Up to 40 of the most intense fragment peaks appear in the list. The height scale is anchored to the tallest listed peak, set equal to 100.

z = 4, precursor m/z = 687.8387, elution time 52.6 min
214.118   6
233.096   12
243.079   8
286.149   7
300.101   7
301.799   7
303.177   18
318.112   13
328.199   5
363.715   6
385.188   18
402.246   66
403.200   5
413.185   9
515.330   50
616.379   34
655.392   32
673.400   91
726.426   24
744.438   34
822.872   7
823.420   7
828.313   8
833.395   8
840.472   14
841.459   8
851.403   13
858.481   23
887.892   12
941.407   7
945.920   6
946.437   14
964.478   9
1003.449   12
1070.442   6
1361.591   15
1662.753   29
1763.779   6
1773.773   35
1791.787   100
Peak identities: y2+ +QR 303.177; y3+ +V 402.246; y4+ +I 515.330; y5+ +T 616.379; y6+ +G 673.400; y7+ +A 744.438; y8+ +N 858.481; b3+ +EMG 318.112; b7+ 851.403; b8+ +I 964.478; b14+ 1662.753; b15+ +E 1791.787; y2-NH3+ 286.149; y6-H2O+ 655.392; y6-H2O++ 328.199; y7-H2O+ 726.426; y7-H2O++ 363.715; y8-H2O+ 840.472; y8-NH3+ 841.459; b2-H2O+ 243.079; b3-H2O+ 300.101; b4-H2O+ 413.185; b14-H2O++ 822.872; b15-H2O+ 1773.773; b15-NH3++ 887.892; a2+ 233.096; internal-VN 214.118
Putative peptide: EMGIYKEIGPHDYEEVNAGTIVQR - 0.99
PTMs: none
Chemical formula: C120H186N32O40S
Monoisotopic mass: 2747.3225 Da
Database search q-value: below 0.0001
Protein: ethanolamine-phosphate cytidylyltransferase (SMACR_05597, A0A8S8ZIR5)
Residues: 381-404
Species: Sordaria macrospora
Neutral mass: 2747.326 Da
Stretches of unproven order: E1-G3, I4-E7, G9-E14, Q23-R24

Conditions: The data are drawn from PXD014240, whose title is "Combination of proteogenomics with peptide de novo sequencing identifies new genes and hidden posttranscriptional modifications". The sample under study is from Sordaria macrospora. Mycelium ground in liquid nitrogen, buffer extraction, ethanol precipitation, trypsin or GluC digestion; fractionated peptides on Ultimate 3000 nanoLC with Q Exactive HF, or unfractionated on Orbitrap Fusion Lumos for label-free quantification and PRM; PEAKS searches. Conditions of this sample: strain: R19027 (wild type); genotype: wild type; genome: PRJNA391581; material: mycelium; time: 7 days; medium: BMM liquid medium; method: trypsin digestion, pH 8. Digestion enzyme: trypsin.